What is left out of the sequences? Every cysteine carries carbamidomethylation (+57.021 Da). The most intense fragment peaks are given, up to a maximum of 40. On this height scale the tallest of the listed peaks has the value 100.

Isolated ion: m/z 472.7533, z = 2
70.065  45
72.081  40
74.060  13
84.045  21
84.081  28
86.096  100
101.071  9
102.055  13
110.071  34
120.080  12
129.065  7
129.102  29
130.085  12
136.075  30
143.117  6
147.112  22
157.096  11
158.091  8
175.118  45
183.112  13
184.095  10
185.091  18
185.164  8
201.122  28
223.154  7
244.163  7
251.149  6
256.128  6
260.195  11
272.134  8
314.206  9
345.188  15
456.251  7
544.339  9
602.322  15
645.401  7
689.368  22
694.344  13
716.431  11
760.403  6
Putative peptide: SPAPQAAFR
Assignment confidence: 0.90
Chemical formula: C42H65N13O12 | Calculated mass: 943.4876 Da | Precursor error: +4.7 ppm | Intensity explained: 30% | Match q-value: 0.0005 | Taxon: Mus musculus | Observed mass: 943.492 Da | Order not shown by the fragments: S1-P2, P4-F8
Assigned peaks: imm(P) = 70.065; y1 = 175.118; y6 = 689.368; imm(Q-NH3) = 84.045; b2 = 185.091; y6++ = 345.188; imm(F) = 120.080; a2 = 157.096; imm(Q) = 101.071; y1-NH3 = 158.091; y7 = 760.403; b3 = 256.128

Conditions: The analysed material came from Mus musculus. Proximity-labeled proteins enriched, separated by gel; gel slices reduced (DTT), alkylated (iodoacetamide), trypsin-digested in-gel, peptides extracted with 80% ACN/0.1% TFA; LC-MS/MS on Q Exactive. Recorded for this sample: treatment: proximity labeling with Lamp1 bait. Enzyme used for proteolysis: trypsin. The instrument in this experiment was Q Exactive; ions were fragmented by HCD.